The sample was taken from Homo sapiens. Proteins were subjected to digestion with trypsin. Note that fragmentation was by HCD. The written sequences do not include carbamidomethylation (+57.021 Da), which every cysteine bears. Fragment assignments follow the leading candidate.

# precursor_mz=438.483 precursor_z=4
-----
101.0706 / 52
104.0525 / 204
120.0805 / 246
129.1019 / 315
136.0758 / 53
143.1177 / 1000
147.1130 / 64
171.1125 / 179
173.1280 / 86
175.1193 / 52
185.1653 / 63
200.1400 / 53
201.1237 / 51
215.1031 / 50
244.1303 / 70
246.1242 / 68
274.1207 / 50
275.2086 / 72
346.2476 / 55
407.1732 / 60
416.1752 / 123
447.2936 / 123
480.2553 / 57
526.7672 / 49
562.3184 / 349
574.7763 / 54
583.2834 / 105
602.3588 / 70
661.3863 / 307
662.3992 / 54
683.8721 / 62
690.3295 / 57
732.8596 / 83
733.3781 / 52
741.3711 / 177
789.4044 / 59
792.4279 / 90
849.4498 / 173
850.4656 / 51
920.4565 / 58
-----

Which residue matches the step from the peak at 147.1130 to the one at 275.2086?
Spacing 128.0956 -> lysine (K), residue mass 128.0950.

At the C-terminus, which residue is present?
K (lysine).

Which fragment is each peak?
imm(Q) = 101.0706; imm(M) = 104.0525; imm(F) = 120.0805; y(1)-18 = 129.1019; a(2) = 143.1177; y(1) = 147.1130; b(2) = 171.1125; int AK = 200.1400; int VD = 215.1031; int DK = 244.1303; y(2) = 275.2086; y(3) = 346.2476; y(4) = 447.2936; b(9)(2+) = 480.2553; y(5) = 562.3184; y(6) = 661.3863; y(12)(2+) = 683.8721; y(13)-17(2+) = 732.8596; y(13)(2+) = 741.3711; y(7) = 792.4279; y(8) = 849.4498

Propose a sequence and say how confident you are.
* GLVDKFNQGMVDTAKK: confident, 99%

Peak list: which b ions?
b2 and b9.